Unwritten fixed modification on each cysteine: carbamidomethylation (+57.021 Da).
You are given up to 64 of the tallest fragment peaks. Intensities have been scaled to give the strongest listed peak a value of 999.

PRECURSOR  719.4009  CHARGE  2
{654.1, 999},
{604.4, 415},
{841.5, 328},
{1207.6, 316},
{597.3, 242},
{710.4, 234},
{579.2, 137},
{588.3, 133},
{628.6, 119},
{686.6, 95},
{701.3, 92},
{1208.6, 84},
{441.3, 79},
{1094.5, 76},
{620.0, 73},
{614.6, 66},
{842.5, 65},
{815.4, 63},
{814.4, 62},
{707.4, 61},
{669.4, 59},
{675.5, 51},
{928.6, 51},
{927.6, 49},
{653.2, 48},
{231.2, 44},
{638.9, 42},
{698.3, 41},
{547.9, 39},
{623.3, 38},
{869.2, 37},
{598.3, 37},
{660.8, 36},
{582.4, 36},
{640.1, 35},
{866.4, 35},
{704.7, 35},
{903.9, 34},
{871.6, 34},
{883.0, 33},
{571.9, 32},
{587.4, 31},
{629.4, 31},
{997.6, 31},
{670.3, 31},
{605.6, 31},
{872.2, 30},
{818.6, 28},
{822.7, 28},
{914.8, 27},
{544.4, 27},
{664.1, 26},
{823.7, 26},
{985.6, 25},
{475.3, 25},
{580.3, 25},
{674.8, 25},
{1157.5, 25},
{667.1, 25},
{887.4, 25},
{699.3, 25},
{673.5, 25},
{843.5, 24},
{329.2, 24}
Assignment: GLAGAAGVPAEEAIVL [0.90]
Mods: none | Theoretical neutral mass: 1436.7875 Da | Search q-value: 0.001 | Residues the ladder does not order: G1-A6, G7-V8, P9-A10, E12-A13, V15-L16
Fragment matches: y2 (231.2), b6 (441.3), y5 (544.4), b8-H2O (579.2), b8-H2O iso1 (580.3), b8 (597.3), b8 iso1 (598.3), y6 (673.5), prec-H2O^2 (710.4), y8 (841.5), y8 iso1 (842.5), y10 (997.6), b13 (1094.5), b14 (1207.6), b14 iso1 (1208.6)

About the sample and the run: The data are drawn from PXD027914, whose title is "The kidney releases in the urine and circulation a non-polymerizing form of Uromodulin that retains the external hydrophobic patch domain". Sample source (organism): Homo sapiens. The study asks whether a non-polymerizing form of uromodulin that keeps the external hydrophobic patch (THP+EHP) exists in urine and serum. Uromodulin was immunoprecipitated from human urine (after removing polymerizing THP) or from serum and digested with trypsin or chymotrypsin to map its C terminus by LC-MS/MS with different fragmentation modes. Recorded for this sample: method: Orbitrap Fusion Lumos, chymotrypsin digest, CID. Enzyme: chymotrypsin. Fragmentation method: CID. Expect fragment mass errors of up to 0.5 m/z.